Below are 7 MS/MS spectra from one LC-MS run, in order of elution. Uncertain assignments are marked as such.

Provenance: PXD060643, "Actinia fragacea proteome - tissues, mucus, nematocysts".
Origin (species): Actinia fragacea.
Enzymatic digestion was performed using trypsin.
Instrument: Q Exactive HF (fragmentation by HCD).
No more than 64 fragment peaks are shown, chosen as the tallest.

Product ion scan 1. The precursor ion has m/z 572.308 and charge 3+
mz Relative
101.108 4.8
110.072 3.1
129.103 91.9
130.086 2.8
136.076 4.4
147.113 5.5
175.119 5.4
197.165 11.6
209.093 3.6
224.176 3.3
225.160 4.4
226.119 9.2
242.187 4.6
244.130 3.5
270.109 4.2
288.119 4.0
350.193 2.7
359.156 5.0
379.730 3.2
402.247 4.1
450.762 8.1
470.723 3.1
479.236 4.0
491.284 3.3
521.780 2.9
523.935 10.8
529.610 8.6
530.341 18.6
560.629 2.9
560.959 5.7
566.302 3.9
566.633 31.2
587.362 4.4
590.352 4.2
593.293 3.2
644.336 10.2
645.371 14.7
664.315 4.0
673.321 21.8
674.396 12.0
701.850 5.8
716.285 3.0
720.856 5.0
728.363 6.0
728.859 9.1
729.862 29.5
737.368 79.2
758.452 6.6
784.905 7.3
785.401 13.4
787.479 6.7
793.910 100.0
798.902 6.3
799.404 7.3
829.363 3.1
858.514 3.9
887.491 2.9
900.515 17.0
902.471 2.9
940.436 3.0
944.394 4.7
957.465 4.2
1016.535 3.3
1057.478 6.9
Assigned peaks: no assignments
Call: no peptide assigned
Measured neutral mass: 1713.902 Da

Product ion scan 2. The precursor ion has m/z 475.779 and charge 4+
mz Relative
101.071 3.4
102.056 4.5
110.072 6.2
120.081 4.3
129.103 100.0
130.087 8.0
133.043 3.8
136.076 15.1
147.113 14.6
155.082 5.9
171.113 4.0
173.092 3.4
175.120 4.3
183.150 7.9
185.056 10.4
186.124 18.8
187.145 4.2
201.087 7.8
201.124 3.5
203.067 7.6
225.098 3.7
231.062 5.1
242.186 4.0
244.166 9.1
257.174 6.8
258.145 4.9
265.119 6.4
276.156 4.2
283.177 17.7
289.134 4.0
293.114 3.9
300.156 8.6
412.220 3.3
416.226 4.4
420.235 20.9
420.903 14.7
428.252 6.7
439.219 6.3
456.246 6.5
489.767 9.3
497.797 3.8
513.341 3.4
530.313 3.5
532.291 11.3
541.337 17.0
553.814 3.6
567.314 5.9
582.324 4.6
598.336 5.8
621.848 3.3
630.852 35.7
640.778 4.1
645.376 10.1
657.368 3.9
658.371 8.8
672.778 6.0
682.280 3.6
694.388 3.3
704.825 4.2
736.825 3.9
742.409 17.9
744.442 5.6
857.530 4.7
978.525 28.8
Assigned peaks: no assignments
Call: no peptide assigned
Measured neutral mass: 1899.087 Da
Part of the spectrum fits: DDNSHLVIC(cam)KPK, charge 3, m/z 475.91; its peaks: 147.113 is y1, 231.062 is b2, 244.166 is y2, 532.291 is y4, 645.376 is y5, 682.280 is b6, 744.442 is y6, 857.530 is y7

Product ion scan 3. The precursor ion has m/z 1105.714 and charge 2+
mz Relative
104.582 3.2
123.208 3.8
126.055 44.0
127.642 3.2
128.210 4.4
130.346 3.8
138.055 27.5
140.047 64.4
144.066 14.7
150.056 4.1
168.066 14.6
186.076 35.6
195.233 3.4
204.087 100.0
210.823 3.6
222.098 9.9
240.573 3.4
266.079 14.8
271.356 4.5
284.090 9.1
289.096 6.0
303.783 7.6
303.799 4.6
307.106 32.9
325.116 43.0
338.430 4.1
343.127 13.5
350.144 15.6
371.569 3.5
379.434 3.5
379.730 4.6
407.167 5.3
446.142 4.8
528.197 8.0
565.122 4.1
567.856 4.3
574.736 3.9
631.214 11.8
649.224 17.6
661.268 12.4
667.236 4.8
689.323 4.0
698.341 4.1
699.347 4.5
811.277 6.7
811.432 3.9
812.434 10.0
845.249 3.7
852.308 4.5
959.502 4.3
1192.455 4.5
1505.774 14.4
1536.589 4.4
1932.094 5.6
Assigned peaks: no assignments
Call: no confident match
Measured neutral mass: 2209.413 Da

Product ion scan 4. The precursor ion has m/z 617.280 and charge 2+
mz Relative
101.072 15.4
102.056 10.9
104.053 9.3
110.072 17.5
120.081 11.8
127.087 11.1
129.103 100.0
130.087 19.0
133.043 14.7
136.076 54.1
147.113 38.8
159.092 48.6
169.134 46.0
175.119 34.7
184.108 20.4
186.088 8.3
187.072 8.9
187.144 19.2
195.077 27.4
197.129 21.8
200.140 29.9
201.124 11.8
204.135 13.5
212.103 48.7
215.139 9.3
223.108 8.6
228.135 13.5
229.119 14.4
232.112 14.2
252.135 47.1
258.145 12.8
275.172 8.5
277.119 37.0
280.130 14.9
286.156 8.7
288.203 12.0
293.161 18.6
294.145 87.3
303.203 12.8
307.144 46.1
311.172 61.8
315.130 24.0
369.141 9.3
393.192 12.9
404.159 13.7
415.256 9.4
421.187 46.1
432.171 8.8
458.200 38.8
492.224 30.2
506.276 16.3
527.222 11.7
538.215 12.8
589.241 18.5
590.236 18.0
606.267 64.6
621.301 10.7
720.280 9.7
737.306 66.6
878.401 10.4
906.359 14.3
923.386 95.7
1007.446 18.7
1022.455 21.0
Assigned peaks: no assignments
Call: no confident match
Measured neutral mass: 1232.545 Da

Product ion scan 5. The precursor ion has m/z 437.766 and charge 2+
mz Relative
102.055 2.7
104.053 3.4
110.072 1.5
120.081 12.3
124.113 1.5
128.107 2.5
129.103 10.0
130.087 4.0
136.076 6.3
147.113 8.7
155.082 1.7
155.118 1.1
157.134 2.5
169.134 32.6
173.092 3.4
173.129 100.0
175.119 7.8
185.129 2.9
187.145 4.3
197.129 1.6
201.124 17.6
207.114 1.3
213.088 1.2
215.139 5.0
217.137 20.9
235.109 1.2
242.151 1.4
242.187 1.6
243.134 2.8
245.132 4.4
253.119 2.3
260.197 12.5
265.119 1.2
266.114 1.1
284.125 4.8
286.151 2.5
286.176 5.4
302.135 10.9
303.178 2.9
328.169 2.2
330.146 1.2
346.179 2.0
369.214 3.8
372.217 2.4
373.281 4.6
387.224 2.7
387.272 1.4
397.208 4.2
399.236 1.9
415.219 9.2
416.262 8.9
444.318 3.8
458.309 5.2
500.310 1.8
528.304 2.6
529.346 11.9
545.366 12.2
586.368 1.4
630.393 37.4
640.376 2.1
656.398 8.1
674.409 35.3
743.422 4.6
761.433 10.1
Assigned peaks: 630.393 is y5, 217.137 is a2, 529.346 is y4, 761.433 is y6, 416.262 is y3, 175.119 is y1, 743.422 is y6-H2O, 245.132 is b2, 104.053 is imm M, 372.217 is y6-H2O(2+), 328.169 is b3-H2O, 346.179 is b3, 399.236 is y3-NH3
Call: LMTLQIR, probability 80%
Measured neutral mass: 873.517 Da

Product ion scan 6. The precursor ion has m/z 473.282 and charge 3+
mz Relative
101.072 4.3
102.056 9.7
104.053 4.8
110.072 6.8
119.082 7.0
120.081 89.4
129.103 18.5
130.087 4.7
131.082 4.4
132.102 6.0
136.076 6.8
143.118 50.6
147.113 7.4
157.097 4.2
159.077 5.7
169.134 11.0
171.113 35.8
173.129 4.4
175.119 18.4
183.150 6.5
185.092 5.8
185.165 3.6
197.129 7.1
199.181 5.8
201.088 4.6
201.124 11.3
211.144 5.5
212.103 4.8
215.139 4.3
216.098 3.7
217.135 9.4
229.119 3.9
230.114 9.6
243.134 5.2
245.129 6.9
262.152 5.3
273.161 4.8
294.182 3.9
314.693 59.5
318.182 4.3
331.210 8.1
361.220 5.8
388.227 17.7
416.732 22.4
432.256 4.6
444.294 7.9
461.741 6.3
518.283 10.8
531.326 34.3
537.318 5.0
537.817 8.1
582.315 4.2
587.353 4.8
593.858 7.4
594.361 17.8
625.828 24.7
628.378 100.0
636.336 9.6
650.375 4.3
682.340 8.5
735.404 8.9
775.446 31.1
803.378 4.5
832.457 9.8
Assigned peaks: no assignments
Call: unassigned
Measured neutral mass: 1416.824 Da

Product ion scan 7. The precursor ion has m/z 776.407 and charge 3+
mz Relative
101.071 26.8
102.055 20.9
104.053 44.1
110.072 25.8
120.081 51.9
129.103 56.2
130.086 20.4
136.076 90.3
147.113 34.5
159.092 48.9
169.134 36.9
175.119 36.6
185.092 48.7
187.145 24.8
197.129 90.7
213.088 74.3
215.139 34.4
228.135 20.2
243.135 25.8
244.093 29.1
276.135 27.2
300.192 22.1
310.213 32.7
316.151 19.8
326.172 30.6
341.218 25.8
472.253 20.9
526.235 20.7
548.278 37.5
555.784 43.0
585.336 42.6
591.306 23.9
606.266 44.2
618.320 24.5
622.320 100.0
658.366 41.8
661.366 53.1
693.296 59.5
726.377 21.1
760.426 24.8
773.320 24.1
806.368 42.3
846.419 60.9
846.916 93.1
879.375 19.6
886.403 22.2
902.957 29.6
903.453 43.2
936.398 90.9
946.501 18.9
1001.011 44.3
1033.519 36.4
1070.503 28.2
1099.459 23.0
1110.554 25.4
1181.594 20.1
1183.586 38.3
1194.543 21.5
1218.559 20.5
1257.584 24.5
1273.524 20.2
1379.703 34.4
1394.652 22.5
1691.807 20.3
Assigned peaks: 661.366 is y6, 104.053 is imm M, 555.784 is b10(2+), 585.336 is b5, 548.278 is y5, 175.119 is y1, 1033.519 is y10, 1110.554 is b10, 760.426 is y7, 591.306 is b11(2+), 102.055 is imm E, 472.253 is b4, 1181.594 is b11, 946.501 is y9
Call: VRSEIPPAMEALSDAVITSNAR, probability 90%
Modifications: none
Measured neutral mass: 2326.199 Da
Probably co-isolated: LEDSPC(cam)ALVASSYGWSGNMER, charge 3, m/z 777.02; its peaks: 243.135 is b2, 606.266 is y5, 693.296 is y6, 879.375 is y7, 886.403 is b8, 936.398 is y8, 1099.459 is y9, 1273.524 is y11